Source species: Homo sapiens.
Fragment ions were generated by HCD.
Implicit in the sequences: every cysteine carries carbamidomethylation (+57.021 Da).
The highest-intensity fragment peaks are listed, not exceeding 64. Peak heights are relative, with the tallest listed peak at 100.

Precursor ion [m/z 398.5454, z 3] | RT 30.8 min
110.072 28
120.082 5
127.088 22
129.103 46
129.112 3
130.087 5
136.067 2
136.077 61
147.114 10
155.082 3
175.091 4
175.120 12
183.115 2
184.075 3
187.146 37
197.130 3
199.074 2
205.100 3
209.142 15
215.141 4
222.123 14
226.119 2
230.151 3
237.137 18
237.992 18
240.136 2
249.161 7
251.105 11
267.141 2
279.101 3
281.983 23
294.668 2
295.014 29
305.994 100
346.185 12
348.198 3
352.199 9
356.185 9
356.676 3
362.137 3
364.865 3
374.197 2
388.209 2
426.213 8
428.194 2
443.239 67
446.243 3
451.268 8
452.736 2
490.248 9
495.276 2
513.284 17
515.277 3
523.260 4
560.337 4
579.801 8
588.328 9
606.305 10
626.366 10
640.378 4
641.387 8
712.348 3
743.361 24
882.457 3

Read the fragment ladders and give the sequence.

From precursor m/z 398.5454 and charge 3+, the neutral mass comes to 1192.614 Da.

y ladder, read from the C-terminal end, beginning with water plus a proton (19.018):
y1 175.120: +156.102 = R
y3 346.185: +171.065 = maybe G + N; order not shown
y4 443.239: +97.054 = P
y5 606.305: +163.066 = Y
y6 743.361: +137.056 = H
Mass difference, last y ion to MH+: 450.26 = a gap that this step does not resolve

b series, read from the N-terminus, starting from a proton (1.007):
b2 215.141: +214.134 = maybe L/I + T; order not shown
b3 352.199: +137.058 = H
b4 451.268: +99.069 = V
b5 588.328: +137.060 = H

Combined: [214.134 Da]HVHYP[171.065 Da]R. These steps give only the mass of each gap.

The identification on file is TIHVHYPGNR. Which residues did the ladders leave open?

Gap 214.134 -> TI (214.132)
Gap 171.065 -> GN (171.064)
The whole peptide comes to 1192.610 Da, against 1192.614 measured.

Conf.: firm
Fragment assignments: 110.072 (Imm-H); 127.088 (int PG-CO); 129.112 (Imm-R); 136.077 (Imm-Y); 155.082 (int PG); 175.120 (y1); 187.146 (a2); 197.130 (b2-H2O); 209.142 (int HV-CO); 215.141 (b2); 222.123 (y4(2+)); 237.137 (int HV); 294.668 (b5(2+)); 346.185 (y3); 352.199 (b3); 364.865 (y9(3+)); 374.197 (int HVH); 426.213 (y4-NH3); 443.239 (y4); 451.268 (b4); 490.248 (y8(2+)); 560.337 (a5); 588.328 (b5); 606.305 (y5); 743.361 (y6)